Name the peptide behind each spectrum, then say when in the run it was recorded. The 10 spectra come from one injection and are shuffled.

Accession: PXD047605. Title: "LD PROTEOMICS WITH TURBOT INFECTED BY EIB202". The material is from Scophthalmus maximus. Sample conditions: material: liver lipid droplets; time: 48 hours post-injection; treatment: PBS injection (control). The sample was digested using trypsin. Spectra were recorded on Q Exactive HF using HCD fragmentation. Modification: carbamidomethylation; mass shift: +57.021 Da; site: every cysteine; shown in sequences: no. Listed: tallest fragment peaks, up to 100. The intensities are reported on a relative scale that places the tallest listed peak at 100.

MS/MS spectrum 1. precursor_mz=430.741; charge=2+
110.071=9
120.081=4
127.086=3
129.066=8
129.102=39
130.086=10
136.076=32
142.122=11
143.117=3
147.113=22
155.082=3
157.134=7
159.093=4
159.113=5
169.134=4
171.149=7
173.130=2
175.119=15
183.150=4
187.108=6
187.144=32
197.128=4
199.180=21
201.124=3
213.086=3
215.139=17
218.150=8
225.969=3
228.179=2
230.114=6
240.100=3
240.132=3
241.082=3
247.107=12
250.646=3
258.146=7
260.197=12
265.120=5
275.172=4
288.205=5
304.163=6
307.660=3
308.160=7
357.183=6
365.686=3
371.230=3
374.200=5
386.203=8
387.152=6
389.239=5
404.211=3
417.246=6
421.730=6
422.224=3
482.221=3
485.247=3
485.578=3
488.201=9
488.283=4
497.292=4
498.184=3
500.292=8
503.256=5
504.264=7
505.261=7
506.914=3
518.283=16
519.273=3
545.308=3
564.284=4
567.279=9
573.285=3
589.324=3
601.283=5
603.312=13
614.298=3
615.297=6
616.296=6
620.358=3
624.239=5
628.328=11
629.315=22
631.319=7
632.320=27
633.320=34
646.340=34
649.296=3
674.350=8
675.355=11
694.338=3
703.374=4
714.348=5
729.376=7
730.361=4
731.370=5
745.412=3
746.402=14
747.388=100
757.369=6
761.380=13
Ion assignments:
147.113,y(1)+ +K
260.197,y(2)+ +I
389.239,y(3)+ +E
518.283,y(4)+ +E
646.340,y(5)+ +Q
747.388,y(6)+ +T
374.200,y(6)++
215.139,b(2)+ +IT
601.283,b(5)+ +QEE
129.102,y(1)-H2O+
130.086,y(1)-NH3+
371.230,y(3)-H2O+
628.328,y(5)-H2O+
629.315,y(5)-NH3+
729.376,y(6)-H2O+
730.361,y(6)-NH3+
365.686,y(6)-NH3++
197.128,b(2)-H2O+
187.144,a(2)+
573.285,a(5)+
421.730,precursor-H2O++
422.224,precursor-NH3++
387.152,internal QEE
488.201,internal TQEE
Peptide call: ITQEEIK
Certainty: 99%
Elution time: 6.4 minutes

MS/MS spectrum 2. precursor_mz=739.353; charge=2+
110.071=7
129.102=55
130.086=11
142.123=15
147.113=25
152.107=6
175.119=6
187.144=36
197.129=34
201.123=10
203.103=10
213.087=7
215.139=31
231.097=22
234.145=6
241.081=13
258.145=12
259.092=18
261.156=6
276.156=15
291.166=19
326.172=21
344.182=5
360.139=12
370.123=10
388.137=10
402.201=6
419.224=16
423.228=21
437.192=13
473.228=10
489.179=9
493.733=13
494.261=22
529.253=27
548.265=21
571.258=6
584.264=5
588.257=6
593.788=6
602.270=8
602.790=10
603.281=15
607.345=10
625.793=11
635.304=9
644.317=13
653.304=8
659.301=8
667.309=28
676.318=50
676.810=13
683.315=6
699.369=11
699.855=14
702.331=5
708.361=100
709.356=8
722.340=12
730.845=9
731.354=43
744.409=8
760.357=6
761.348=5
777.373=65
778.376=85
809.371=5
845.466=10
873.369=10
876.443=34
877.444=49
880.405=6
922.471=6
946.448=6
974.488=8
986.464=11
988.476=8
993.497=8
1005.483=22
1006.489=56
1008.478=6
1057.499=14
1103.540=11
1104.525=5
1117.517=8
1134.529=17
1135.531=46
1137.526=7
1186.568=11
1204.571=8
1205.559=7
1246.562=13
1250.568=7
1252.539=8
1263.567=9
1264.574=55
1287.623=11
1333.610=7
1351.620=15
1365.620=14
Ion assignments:
147.113,y(1)+ +K
234.145,y(2)+ +S
291.166,y(3)+ +G
419.224,y(4)+ +Q
548.265,y(5)+ +E
676.318,y(6)+ +Q
777.373,y(7)+ +T
876.443,y(8)+ +V
1005.483,y(9)+ +E
1134.529,y(10)+ +E
1263.567,y(11)+ +E
215.139,b(2)+ +LT
344.182,b(3)+ +E
473.228,b(4)+ +E
602.270,b(5)+ +E
129.102,y(1)-H2O+
130.086,y(1)-NH3+
402.201,y(4)-NH3+
659.301,y(6)-NH3+
197.129,b(2)-H2O+
326.172,b(3)-H2O+
187.144,a(2)+
730.845,precursor-NH3++
360.139,internal TEE
370.123,internal EEE-H2O
388.137,internal EEE
489.179,internal TEEE
Peptide call: LTEEEVTQEQGSK
Certainty: 99%
Elution time: 8.1 minutes

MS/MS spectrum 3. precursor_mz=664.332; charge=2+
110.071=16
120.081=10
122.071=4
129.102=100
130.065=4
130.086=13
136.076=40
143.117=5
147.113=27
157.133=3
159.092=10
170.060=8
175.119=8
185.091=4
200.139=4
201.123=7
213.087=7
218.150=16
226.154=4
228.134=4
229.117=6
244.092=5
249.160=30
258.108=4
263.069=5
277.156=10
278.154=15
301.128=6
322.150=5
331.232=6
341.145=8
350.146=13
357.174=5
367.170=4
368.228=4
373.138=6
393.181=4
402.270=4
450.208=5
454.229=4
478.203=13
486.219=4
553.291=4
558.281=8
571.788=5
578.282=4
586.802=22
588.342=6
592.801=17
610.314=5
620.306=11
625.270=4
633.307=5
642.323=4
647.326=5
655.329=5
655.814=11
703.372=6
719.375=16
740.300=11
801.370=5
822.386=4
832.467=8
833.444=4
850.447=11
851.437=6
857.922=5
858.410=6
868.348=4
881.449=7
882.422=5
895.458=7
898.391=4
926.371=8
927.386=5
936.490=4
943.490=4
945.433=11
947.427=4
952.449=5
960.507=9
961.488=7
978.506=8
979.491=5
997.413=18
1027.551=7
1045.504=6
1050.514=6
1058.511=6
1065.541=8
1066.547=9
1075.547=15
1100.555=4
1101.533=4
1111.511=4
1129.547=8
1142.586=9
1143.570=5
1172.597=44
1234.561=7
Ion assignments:
147.113,y(1)+ +K
218.150,y(2)+ +A
331.232,y(3)+ +L
402.270,y(4)+ +A
588.342,y(5)+ +W
703.372,y(6)+ +D
850.447,y(7)+ +F
978.506,y(8)+ +Q
558.281,y(9)++ +H
213.087,b(2)+ +(pyro)-QT
350.146,b(3)+ +H
478.203,b(4)+ +Q
625.270,b(5)+ +F
740.300,b(6)+ +D
926.371,b(7)+ +W
997.413,b(8)+ +A
129.102,y(1)-H2O+
130.086,y(1)-NH3+
200.139,y(2)-H2O+
201.123,y(2)-NH3+
960.507,y(8)-H2O+
961.488,y(8)-NH3+
185.091,a(2)+
322.150,a(3)+
450.208,a(4)+
655.329,precursor-H2O++
655.814,precursor-NH3++
367.170,internal THQ
110.071,immonium H
120.081,immonium F
159.092,immonium W
Peptide call: (pyro)-QTHQFDWALAK
Certainty: 90%
Elution time: 43.4 minutes

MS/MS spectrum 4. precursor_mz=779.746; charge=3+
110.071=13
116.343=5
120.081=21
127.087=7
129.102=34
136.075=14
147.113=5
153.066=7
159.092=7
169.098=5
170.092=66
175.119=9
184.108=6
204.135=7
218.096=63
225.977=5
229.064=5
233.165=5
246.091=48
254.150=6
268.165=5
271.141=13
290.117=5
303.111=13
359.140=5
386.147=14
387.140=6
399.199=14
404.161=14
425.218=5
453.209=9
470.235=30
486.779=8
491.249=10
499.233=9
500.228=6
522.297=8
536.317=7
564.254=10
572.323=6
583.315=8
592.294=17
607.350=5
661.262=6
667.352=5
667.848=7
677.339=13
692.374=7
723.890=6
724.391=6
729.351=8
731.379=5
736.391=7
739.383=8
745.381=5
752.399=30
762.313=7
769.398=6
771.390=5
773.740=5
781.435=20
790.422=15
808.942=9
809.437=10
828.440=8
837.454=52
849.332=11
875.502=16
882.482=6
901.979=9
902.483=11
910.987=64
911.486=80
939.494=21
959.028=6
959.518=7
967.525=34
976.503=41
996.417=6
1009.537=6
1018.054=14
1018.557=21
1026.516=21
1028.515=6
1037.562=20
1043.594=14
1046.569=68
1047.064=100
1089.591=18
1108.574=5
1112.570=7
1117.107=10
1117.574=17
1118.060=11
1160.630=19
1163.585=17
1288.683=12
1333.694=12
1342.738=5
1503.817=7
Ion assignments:
147.113,y(1)+ +K
204.135,y(2)+ +G
491.249,y(5)+ +GTE
592.294,y(6)+ +T
729.351,y(7)+ +H
939.494,y(9)+ +PL
1026.516,y(10)+ +S
1163.585,y(11)+ +H
1333.694,y(13)+ +GL
667.352,y(13)++
723.890,y(14)++ +L
752.399,y(15)++ +G
808.942,y(16)++ +L
837.454,y(17)++ +G
910.987,y(18)++ +F
967.525,y(19)++ +L
1018.054,y(20)++ +T
1046.569,y(21)++ +G
246.091,b(2)+ +NM
303.111,b(3)+ +G
404.161,b(4)+ +T
129.102,y(1)-H2O+
828.440,y(17)-H2O++
901.979,y(18)-H2O++
902.483,y(18)-NH3++
959.028,y(19)-NH3++
1009.537,y(20)-NH3++
1037.562,y(21)-H2O++
229.064,b(2)-NH3+
386.147,b(4)-H2O+
387.140,b(4)-NH3+
499.233,b(5)-H2O+
739.383,b(15)-H2O++
218.096,a(2)+
773.740,precursor-H2O+++
290.117,internal MGT
110.071,immonium H
120.081,immonium F
667.848,y(13)++ isotope
724.391,y(14)++ isotope
809.437,y(16)++ isotope
911.486,y(18)++ isotope
1018.557,y(20)++ isotope
1047.064,y(21)++ isotope
Peptide call: NMGTLFGLGLGLHSPLHTGTEGK
Certainty: 90%
Elution time: 58.9 minutes

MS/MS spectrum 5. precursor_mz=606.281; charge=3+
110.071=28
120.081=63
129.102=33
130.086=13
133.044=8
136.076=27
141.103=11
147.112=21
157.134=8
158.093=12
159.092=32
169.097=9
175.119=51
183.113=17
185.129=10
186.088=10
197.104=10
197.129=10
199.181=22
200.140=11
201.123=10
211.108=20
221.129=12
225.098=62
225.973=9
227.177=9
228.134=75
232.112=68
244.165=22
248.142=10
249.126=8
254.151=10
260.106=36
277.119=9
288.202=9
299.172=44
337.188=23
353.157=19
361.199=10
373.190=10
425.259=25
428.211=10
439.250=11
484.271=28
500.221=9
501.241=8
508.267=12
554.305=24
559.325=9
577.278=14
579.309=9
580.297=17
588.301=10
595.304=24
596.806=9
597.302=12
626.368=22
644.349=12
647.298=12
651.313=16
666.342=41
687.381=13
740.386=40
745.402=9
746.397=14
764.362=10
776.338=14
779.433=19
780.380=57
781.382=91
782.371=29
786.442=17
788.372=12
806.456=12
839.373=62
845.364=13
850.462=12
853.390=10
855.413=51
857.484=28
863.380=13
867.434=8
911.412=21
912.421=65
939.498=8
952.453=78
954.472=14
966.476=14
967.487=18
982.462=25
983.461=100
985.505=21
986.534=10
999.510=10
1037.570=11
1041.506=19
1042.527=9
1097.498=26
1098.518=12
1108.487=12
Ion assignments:
175.119,y(1)+ +R
288.202,y(2)+ +I
425.259,y(3)+ +H
554.305,y(4)+ +E
740.386,y(5)+ +W
855.413,y(6)+ +D
428.211,y(6)++
954.472,y(7)+ +V
1041.506,y(8)+ +S
225.098,b(2)+ +SH
353.157,b(3)+ +Q
500.221,b(4)+ +F
647.298,b(5)+ +F
776.338,b(6)+ +E
863.380,b(7)+ +S
158.093,y(1)-NH3+
577.278,y(9)-NH3++
788.372,y(12)-NH3++
845.364,b(7)-H2O+
197.104,a(2)+
110.071,immonium H
120.081,immonium F
159.092,immonium W
Peptide call: SHQFFESVDWEHIR
Certainty: 90%
Looks chimeric with: LNAMNSAFWR (2+, m/z 605.30): b(2)+ 228.134, b(3)+ 299.172, y(2)+ 361.199, y(3)+ 508.267, y(6)+ 780.380, y(8)+ 982.462
Elution time: 41.5 minutes

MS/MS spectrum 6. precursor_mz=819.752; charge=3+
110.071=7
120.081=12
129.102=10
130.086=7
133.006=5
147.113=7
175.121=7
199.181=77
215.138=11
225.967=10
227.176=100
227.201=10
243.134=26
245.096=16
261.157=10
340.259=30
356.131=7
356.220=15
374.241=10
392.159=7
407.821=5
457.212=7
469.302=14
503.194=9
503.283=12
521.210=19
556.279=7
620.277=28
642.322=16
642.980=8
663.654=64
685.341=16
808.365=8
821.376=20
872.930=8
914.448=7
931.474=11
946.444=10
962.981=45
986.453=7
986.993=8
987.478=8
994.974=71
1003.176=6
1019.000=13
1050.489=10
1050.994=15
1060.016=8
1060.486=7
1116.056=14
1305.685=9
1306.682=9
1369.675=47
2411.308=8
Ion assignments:
147.113,y(1)+ +K
261.157,y(2)+ +N
374.241,y(3)+ +L
503.283,y(4)+ +E
1369.675,y(12)+
685.341,y(12)++
872.930,y(15)++ +FEV
946.444,y(16)++ +M(ox)
994.974,y(17)++ +P
1116.056,y(19)++ +LE
227.176,b(2)+ +LL
340.259,b(3)+ +L
469.302,b(4)+ +E
129.102,y(1)-H2O+
130.086,y(1)-NH3+
1305.685,y(12)-CH4SO+
914.448,y(16)-CH4SO++
962.981,y(17)-CH4SO++
986.453,y(17)-NH3++
1050.489,y(18)-H2O++
1050.994,y(18)-NH3++
199.181,a(2)+
215.138,internal LE-CO
243.134,internal LE
245.096,internal PM(ox)
356.220,internal LLE
521.210,internal EPM(ox)F
620.277,internal PM(ox)FEV
110.071,immonium H
120.081,immonium F
1306.682,y(12)-CH4SO+ isotope
Peptide call: LLLEPM(ox)FEVPHSDIM(ox)AVELNK
Certainty: 99%
Elution time: 63.0 minutes

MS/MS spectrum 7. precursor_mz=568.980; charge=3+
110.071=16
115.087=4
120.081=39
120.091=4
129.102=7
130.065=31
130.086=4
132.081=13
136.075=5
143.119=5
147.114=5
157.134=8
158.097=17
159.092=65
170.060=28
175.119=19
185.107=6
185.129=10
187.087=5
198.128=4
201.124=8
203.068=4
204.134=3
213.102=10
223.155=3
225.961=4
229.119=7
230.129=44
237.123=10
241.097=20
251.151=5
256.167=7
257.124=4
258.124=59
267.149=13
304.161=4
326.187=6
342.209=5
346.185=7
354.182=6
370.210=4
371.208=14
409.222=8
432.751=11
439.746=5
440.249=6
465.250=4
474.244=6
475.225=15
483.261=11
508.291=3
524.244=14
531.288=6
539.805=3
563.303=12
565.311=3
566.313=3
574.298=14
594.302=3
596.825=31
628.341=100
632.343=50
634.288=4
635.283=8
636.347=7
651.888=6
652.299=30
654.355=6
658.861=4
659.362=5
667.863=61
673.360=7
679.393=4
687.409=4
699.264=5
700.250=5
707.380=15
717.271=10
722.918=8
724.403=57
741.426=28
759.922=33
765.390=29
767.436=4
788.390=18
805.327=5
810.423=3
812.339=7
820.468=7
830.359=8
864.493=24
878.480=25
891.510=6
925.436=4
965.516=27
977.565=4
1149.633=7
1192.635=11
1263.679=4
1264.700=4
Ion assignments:
175.119,y(1)+ +R
304.161,y(2)+ +E
531.288,y(4)+ +NL
628.341,y(5)+ +P
741.426,y(6)+ +L
878.480,y(7)+ +H
439.746,y(7)++
965.516,y(8)+ +S
483.261,y(8)++
539.805,y(9)++ +L
1192.635,y(11)+ +GG
596.825,y(11)++
1263.679,y(12)+ +A
632.343,y(12)++
667.863,y(13)++ +A
724.403,y(14)++ +L
759.922,y(15)++ +A
258.124,b(2)+ +WA
371.208,b(3)+ +L
658.861,y(13)-H2O++
230.129,a(2)+
563.303,precursor-NH3+++
157.134,internal AL-CO
185.129,internal AL
201.124,internal LS
223.155,internal HL-CO
251.151,internal HL
256.167,internal ALA
110.071,immonium H
159.092,immonium W
659.362,y(13)-H2O++ isotope
Peptide call: WALAAGGLSHLPNLER
Certainty: 99%
Looks chimeric with: QQSEEDLLLQDFSR (3+, m/z 569.94): b(2)+ 257.124, y(3)+ 409.222, y(4)+ 524.244, b(6)+ 717.271, y(6)+ 765.390
Elution time: 53.8 minutes

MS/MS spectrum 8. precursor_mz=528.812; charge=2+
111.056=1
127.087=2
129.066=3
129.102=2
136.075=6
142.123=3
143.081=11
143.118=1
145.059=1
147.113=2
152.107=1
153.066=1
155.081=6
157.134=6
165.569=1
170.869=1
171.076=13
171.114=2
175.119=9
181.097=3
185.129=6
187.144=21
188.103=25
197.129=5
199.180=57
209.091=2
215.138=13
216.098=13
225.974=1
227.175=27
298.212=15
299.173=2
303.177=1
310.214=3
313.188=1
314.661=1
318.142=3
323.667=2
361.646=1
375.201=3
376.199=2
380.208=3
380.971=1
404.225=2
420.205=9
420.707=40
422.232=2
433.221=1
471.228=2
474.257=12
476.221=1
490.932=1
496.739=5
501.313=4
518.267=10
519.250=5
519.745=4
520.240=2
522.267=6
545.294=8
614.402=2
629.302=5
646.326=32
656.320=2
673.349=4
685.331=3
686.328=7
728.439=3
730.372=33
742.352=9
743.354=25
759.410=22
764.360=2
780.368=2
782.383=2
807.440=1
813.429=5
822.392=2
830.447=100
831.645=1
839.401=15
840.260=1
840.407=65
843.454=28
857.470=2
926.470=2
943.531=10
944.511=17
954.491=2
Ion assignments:
175.119,y(1)+ +R
303.177,y(2)+ +Q
404.225,y(3)+ +T
518.267,y(4)+ +N
646.326,y(5)+ +Q
323.667,y(5)++
759.410,y(6)+ +I
380.208,y(6)++
830.447,y(7)+ +A
943.531,y(8)+ +I
227.175,b(2)+ +II
298.212,b(3)+ +A
629.302,y(5)-NH3+
314.661,y(5)-H2O++
199.180,a(2)+
313.188,internal AIQ
Peptide call: IIAIQNTQR
Certainty: 99%
Looks chimeric with: ITIGQAPTEK (2+, m/z 529.29): y(1)+ 147.113, b(2)+ 215.138, y(4)+ 474.257, y(5)+ 545.294, y(6)+ 673.349, y(7)+ 730.372, y(8)+ 843.454
Elution time: 14.6 minutes

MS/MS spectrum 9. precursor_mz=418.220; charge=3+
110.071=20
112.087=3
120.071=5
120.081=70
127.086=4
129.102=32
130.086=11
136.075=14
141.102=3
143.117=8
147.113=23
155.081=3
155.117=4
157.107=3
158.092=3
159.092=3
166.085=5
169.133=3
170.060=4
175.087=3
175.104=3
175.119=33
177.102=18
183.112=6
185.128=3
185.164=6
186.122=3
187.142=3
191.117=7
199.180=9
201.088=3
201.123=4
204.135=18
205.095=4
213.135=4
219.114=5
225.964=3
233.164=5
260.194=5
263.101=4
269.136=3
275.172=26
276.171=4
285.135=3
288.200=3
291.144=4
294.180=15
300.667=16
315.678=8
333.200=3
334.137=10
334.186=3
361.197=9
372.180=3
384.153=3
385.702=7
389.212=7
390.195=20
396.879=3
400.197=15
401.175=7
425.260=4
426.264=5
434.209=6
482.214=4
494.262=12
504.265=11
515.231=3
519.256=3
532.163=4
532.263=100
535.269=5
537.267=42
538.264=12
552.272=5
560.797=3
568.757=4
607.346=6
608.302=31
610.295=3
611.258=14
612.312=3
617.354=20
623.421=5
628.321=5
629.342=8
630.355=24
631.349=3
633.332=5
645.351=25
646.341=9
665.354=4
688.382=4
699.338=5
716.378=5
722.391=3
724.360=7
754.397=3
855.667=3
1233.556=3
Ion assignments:
147.113,y(1)+ +K
204.135,y(2)+ +G
275.172,y(3)+ +A
390.195,y(4)+ +D
537.267,y(5)+ +F
269.136,y(5)++
608.302,y(6)+ +A
361.197,b(3)+ +RGF
532.263,b(5)+ +GN
645.351,b(6)+ +I
716.378,b(7)+ +A
129.102,y(1)-H2O+
130.086,y(1)-NH3+
186.122,y(2)-H2O+
519.256,y(5)-H2O+
515.231,b(5)-NH3+
628.321,b(6)-NH3+
333.200,a(3)+
504.265,a(5)+
617.354,a(6)+
177.102,internal GF-CO
185.128,internal IA
191.117,internal AF-CO
205.095,internal GF
219.114,internal AF
263.101,internal FD
334.137,internal AFD
112.087,immonium R-NH3
120.081,immonium F
Peptide call: RGFGNIAFDAGK
Certainty: 99%
Elution time: 25.9 minutes

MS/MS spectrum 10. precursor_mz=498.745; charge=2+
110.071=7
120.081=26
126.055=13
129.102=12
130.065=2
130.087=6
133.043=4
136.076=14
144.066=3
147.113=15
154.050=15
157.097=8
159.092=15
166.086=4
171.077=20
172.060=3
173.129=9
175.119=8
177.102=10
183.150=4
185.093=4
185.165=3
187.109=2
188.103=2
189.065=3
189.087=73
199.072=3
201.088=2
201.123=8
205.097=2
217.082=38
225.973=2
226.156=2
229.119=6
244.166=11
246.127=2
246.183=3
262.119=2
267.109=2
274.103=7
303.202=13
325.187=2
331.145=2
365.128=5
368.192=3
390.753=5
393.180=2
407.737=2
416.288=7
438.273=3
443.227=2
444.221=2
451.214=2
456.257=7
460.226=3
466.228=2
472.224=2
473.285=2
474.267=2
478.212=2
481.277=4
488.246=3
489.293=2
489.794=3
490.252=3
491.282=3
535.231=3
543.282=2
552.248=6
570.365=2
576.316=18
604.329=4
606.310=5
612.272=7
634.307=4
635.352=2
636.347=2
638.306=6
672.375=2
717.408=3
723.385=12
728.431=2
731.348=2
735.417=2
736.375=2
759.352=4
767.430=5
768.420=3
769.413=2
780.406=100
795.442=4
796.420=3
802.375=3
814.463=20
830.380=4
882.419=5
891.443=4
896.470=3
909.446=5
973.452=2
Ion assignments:
147.113,y(1)+ +K
246.183,y(2)+ +V
303.202,y(3)+ +G
416.288,y(4)+ +L
576.316,y(5)+ +C
723.385,y(6)+ +F
780.406,y(7)+ +G
909.446,y(8)+ +E
217.082,b(2)+ +SE
274.103,b(3)+ +G
129.102,y(1)-H2O+
130.087,y(1)-NH3+
891.443,y(8)-H2O+
199.072,b(2)-H2O+
189.087,a(2)+
157.097,internal GV
177.102,internal GF-CO
205.097,internal GF
331.145,internal CLG
365.128,internal GFC
478.212,internal GFCL
120.081,immonium F
133.043,immonium C(cam)
Peptide call: SEGFCLGVK
Certainty: 99%
Elution time: 27.9 minutes